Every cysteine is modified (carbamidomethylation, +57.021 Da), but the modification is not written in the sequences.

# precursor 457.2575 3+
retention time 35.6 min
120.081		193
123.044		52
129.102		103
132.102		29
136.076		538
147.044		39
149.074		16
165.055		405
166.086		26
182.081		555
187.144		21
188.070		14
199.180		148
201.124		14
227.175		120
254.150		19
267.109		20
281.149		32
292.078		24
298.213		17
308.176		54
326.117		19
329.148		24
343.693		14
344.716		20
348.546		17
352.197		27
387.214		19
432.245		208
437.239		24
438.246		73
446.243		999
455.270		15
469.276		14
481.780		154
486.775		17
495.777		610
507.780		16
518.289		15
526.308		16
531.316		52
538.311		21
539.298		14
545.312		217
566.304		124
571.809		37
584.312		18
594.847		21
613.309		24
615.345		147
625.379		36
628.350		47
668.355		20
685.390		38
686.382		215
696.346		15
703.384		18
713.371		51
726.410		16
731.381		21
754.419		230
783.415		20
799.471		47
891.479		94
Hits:
1. ARQIGVEHVVVY - 0.99
Modified residues: none | Monoisotopic mass: 1368.7514 Da | Precursor error: -0.5 ppm | Protein: Elongation factor Tu, mitochondrial (TUFM, P49411) | Protein positions: 171-182 | Species: Homo sapiens | Neutral mass: 1368.751 Da | Order not shown by the fragments: A1-R2, I4-G5
Peaks accounted for:
446.24: b8(2+)
495.78: b9(2+)
182.08: y1
136.08: Imm-Y
754.42: b7
545.31: b10(2+)
891.48: b8
571.81: y10(2+)
625.38: b6
281.15: y2
437.24: b8-18(2+)
594.85: b11(2+)
267.11: internal EH
298.21: internal VVV
486.78: b9-18(2+)
526.31: b5
507.78: y9(2+)
455.27: internal RQIG

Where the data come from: Sampled organism(s): Homo sapiens. The protease here was chymotrypsin. Spectra were acquired by HCD fragmentation; the instrument was Q Exactive.